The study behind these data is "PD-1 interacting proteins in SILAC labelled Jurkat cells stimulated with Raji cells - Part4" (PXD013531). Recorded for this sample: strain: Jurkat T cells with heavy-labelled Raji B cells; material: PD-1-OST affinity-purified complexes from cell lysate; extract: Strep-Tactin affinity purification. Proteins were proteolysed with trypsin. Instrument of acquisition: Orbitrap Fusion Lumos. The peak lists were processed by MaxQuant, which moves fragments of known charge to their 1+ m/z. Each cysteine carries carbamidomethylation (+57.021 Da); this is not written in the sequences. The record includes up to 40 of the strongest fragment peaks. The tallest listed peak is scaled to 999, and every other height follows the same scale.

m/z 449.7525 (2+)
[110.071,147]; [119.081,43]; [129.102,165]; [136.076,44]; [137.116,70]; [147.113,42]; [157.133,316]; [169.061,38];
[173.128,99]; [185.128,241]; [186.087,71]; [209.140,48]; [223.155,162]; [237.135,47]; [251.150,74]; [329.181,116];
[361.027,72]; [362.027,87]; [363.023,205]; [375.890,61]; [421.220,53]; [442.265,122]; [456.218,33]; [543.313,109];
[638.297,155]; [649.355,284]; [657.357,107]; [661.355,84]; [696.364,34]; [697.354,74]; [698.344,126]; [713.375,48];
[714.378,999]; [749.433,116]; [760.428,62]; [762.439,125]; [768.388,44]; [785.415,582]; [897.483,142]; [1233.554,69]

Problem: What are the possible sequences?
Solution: LAGNTLGSR[+10.0083] - high, 99%

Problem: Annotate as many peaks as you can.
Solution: 714.378 is b8 | 785.415 is y8 | 157.133 is a2 | 185.128 is b2 | 442.265 is y4 | 329.181 is y3 | 543.313 is y5 | 657.357 is y6 | 697.354 is b8-NH3 | 768.388 is y8-NH3 | 696.364 is b8-H2O

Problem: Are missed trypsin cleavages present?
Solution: Missed cleavages: none.